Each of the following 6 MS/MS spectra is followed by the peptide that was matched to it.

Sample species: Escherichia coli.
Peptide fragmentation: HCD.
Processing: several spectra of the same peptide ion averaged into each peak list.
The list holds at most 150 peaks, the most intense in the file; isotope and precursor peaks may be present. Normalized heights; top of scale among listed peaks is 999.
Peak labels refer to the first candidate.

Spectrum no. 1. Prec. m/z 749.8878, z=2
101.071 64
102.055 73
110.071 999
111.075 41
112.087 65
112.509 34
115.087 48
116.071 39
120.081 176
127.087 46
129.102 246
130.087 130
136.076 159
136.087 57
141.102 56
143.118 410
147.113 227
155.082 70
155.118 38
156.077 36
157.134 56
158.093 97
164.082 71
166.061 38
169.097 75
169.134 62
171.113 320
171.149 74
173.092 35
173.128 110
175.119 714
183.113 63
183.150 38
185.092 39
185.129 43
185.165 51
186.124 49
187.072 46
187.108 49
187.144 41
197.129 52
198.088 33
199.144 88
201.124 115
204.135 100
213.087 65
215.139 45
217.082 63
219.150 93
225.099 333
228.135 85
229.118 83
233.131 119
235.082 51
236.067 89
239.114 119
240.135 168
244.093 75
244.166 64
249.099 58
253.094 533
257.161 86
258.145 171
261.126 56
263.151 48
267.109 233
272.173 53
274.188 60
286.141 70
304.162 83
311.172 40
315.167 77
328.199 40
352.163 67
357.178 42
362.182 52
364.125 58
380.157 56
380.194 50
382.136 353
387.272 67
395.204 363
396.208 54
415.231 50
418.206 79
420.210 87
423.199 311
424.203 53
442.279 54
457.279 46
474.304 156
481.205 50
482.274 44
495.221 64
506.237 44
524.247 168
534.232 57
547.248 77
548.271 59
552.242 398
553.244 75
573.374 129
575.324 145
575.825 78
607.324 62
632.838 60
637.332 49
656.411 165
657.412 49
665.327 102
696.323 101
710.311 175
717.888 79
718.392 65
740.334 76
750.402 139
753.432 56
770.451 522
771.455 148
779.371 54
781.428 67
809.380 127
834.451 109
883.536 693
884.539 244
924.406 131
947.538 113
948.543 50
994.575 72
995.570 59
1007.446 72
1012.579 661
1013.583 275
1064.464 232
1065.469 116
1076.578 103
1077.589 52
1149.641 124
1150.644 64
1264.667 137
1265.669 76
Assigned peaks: E immonium (102.055), H immonium (110.071), H immonium 13C (111.075), R-NH3 immonium (112.087), a2 (143.118), y1-NH3 (158.093), b2 (171.113), y1 (175.119), y2-NH3 (257.161), a3 (258.145), y2 (274.188), b3 (286.141), int(VDH) (352.163), int(EIN) (357.178), int(HEI-H2O) (362.182), int(DHE-H2O) (364.125), int(HEI) (380.194), int(DHE) (382.136), y3 (387.272), a4 (395.204), a4 13C (396.208), b4 (423.199), b4 13C (424.203), y4-NH3 (457.279), y4 (474.304), int(VDHE) (481.205), int(DHEI) (495.221), a5 (524.247), b5-H2O (534.232), b5 (552.242), b5 13C (553.244), y5 (573.374), y10-CH4SO^2 (575.324), y10-CH4SO^2 13C (575.825), y10^2 (607.324), a6 (637.332), y6-CH4SO (656.411), y6-CH4SO 13C (657.412), b6 (665.327), precursor-CH4SO^2 (717.888), precursor-CH4SO^2 13C (718.392), y7-CH4SO (770.451), y7-CH4SO 13C (771.455), b7 (779.371), y7 (834.451), y8-CH4SO (883.536), y8-CH4SO 13C (884.539), y8 (947.538), y8 13C (948.543), y9-CH4SO (1012.579), y9-CH4SO 13C (1013.583), y9 (1076.578), y9 13C (1077.589), y10-CH4SO (1149.641), y10-CH4SO 13C (1150.644), y11-CH4SO (1264.667), y11-CH4SO 13C (1265.669)
Proposed sequence: AVDHEINM(+15.99)VSLVR - very high
Chemical formula: C63H107N19O21S; Intensity explained: 57%; Taxon: Escherichia coli

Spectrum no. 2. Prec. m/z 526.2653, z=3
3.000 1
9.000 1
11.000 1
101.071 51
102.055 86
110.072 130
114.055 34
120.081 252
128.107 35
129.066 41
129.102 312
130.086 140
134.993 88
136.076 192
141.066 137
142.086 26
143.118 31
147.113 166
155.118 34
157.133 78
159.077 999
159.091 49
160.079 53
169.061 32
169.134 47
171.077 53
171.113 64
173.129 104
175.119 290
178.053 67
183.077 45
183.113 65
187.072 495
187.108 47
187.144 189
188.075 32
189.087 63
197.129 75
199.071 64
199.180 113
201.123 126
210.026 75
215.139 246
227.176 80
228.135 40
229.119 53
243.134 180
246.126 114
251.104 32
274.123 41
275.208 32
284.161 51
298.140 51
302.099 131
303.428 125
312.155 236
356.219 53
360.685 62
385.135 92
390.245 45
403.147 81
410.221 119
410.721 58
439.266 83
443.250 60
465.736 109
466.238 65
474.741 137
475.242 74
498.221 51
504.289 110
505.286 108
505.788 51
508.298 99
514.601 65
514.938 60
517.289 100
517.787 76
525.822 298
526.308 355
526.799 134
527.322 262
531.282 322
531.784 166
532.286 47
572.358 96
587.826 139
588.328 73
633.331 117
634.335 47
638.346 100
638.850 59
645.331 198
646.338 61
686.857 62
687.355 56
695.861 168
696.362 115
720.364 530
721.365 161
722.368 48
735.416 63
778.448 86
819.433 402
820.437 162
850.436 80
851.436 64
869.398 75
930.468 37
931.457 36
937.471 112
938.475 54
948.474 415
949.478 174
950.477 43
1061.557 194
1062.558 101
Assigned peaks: E immonium (102.055), a2 (159.077), a2 13C (160.079), b2-H2O (169.061), y1 (175.119), b2 (187.072), int(VS) (187.108), int(TL-CO) (187.144), b2 13C (188.075), int(TL-H2O) (197.129), int(LL-CO) (199.180), int(EV-CO) (201.123), int(TL) (215.139), int(LL) (227.176), int(EV) (229.119), int(LE) (243.134), b3 (302.099), int(LLE) (356.219), y6^2 (360.685), b4-H2O (385.135), y3 (390.245), b4 (403.147), y7^2 (410.221), y7^2 13C (410.721), int(DTLL) (443.250), y8-H2O^2 (465.736), y8-H2O^2 13C (466.238), y8^2 (474.741), y8^2 13C (475.242), b5-H2O (498.221), y4 (504.289), y9^2 (531.282), y9^2 13C (531.784), y9^2 13C2 (532.286), y10^2 (587.826), y10^2 13C (588.328), y5 (633.331), y5 13C (634.335), y11^2 (638.346), y11^2 13C (638.850), y12-H2O^2 (686.857), y12-H2O^2 13C (687.355), y12^2 (695.861), y12^2 13C (696.362), y6 (720.364), y6 13C (721.365), y6 13C2 (722.368), y7 (819.433), y7 13C (820.437), y8-H2O (930.468), y8-NH3 (931.457), y8 (948.474), y8 13C (949.478), y8 13C2 (950.477), y9 (1061.557), y9 13C (1062.558)
Proposed sequence: DADTLLEVSENSKR - very high
Chemical formula: C64H109N19O27; Intensity explained: 59%

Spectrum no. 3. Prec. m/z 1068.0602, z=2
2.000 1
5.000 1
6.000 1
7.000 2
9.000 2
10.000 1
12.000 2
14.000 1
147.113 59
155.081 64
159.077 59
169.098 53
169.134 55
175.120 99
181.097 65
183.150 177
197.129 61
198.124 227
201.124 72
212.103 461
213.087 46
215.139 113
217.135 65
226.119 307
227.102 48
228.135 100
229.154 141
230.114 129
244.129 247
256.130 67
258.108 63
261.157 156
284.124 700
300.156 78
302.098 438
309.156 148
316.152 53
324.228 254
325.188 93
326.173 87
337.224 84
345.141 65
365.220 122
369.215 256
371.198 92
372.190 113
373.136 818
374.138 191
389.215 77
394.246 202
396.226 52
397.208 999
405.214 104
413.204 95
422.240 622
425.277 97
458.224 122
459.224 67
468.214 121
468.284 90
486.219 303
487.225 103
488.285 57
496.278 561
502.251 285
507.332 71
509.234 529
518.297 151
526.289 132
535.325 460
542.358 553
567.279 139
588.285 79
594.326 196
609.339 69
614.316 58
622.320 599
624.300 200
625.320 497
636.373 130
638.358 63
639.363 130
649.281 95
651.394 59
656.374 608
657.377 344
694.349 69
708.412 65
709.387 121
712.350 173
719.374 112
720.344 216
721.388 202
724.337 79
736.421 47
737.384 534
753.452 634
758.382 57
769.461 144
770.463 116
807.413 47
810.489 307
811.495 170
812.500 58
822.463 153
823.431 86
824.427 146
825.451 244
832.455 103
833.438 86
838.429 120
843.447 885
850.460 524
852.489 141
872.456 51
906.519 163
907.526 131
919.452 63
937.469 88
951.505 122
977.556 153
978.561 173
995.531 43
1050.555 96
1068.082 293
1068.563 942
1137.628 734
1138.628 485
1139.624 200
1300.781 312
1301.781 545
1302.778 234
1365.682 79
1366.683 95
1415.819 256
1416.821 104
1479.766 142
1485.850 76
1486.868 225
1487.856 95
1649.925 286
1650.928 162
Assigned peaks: y1 (147.113), a2 (159.077), y2-NH3 (244.129), int(ADA) (258.108), y2 (261.157), int(AN(+0.98)P) (284.124), int(DAI) (300.156), b3 (302.098), int(PLL) (324.228), int(N(+0.98)PL) (326.173), a4 (345.141), int(ADAI) (371.198), y3-NH3 (372.190), b4 (373.136), b4 13C (374.138), y3 (389.215), int(PAVQ) (396.226), int(AN(+0.98)PL) (397.208), a5 (458.224), a5 13C (459.224), b5-H2O (468.214), b5 (486.219), b5 13C (487.225), y4 (488.285), y6-NH3 (639.363), b6 (649.281), y6 (656.374), y6 13C (657.377), y13^2 (708.412), b7 (720.344), y7 (769.461), y7 13C (770.463), b16^2 (824.427), y15^2 (825.451), y8 (906.519), y8 13C (907.526), y9 (977.556), y9 13C (978.561), y12 (1300.781), b13 (1366.683), y13 (1415.819), y13 13C (1416.821), b14 (1479.766), y14 (1486.868), y14 13C (1487.856), y15 (1649.925), y15 13C (1650.928)
Proposed sequence: DADAIYAN(+0.98)PLLAHLPAVQNK - very high
Chemical formula: C96H151N25O30; Intensity explained: 35%; Taxon: Escherichia coli

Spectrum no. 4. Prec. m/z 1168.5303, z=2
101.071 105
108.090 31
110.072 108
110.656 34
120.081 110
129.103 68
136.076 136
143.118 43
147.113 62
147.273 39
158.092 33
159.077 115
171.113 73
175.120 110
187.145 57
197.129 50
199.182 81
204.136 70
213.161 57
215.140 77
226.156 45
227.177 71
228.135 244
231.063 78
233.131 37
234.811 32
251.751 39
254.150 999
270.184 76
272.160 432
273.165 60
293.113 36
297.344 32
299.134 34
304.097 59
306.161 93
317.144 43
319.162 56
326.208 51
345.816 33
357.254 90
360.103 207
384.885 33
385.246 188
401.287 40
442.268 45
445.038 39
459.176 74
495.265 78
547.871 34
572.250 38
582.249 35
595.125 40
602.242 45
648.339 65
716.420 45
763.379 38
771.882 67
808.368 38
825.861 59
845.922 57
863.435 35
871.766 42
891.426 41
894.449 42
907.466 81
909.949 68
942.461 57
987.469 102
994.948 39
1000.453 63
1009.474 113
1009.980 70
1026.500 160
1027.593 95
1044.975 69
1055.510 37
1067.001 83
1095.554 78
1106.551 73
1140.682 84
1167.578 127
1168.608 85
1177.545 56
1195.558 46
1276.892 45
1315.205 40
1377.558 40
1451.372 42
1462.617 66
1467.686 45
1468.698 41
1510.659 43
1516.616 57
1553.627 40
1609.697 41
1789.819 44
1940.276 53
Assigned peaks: H immonium (110.072), F immonium (120.081), y1-NH3 (158.092), y1 (175.120), b2 (231.063), y2 (306.161), b3 (360.103), b4 (459.176), b5 (572.250), y8 (1000.453), y9-H2O (1095.554)
Proposed sequence: DDEVIAAADEHGIAM(+15.99)LFTDMR - high
Chemical formula: C98H154N26O36S2; Intensity explained: 13%; Taxon: Escherichia coli

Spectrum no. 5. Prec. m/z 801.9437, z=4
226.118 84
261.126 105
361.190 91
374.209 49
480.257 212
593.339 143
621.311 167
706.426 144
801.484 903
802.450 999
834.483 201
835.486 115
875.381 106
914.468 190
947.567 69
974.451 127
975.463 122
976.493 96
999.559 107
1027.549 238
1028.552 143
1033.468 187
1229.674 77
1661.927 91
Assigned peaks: int(PAG) (226.118), y4 (480.257), y5 (593.339), y6 (706.426), y7 (834.483), y7 13C (835.486), b8 (914.468), y8 (947.567), a9 (999.559), b9 (1027.549), b9 13C (1028.552), y14 (1661.927)
Proposed sequence: ARTQIESQLPAGYKPVYLNQLQLLYAAR - high
Chemical formula: C146H234N40O41; Intensity explained: 36%; Taxon: Escherichia coli

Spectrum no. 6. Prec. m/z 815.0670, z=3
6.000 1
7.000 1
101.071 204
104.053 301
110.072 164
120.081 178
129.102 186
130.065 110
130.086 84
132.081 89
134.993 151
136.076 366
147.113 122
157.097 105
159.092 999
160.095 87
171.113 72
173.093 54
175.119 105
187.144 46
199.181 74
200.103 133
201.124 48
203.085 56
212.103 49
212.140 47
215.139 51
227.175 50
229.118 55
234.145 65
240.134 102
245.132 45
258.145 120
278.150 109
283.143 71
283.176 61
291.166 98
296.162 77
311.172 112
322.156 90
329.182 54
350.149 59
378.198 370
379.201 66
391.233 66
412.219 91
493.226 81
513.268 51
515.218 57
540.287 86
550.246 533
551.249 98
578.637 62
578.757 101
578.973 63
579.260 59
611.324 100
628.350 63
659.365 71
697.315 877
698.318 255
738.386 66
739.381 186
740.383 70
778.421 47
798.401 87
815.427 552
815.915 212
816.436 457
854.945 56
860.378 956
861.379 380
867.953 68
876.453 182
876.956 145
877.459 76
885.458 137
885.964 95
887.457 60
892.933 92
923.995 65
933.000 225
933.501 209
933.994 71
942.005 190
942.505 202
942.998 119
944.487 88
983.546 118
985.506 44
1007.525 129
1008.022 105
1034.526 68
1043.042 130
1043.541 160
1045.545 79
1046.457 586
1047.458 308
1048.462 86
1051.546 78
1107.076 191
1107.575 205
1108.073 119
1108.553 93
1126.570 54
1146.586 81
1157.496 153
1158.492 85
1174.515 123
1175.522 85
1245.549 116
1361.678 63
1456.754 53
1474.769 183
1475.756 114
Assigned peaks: Q immonium (101.071), M immonium (104.053), H immonium (110.072), F immonium (120.081), y1-H2O (129.102), y1-NH3 (130.086), Y immonium (136.076), y1 (147.113), W immonium (159.092), W immonium 13C (160.095), b2 (173.093), int(TL-CO) (187.144), int(AQ) (200.103), int(TV) (201.124), int(MA) (203.085), int(TL) (215.139), y2 (234.145), int(LM) (245.132), int(PPT-H2O) (278.150), y3 (291.166), int(PPT) (296.162), int(WY-CO) (322.156), int(WY) (350.149), y4 (378.198), y4 13C (379.201), y5 (493.226), y9-NH3^2 (515.218), int(PPTLM) (540.287), y6 (550.246), y6 13C (551.249), y10-H2O^2 (578.757), y10-H2O^2 13C (579.260), int(PPTLMA) (611.324), b6 (659.365), y7 (697.315), y7 13C (698.318), y8 (860.378), y8 13C (861.379), y9 (1046.457), y9 13C (1047.458), y9 13C2 (1048.462), y10-NH3 (1157.496), y10-NH3 13C (1158.492), y10 (1174.515), y10 13C (1175.522), y11 (1245.549)
Proposed sequence: ATVHHLPPTLMAQWYFGDSGSK - very high
Chemical formula: C112H163N29O31S; Intensity explained: 55%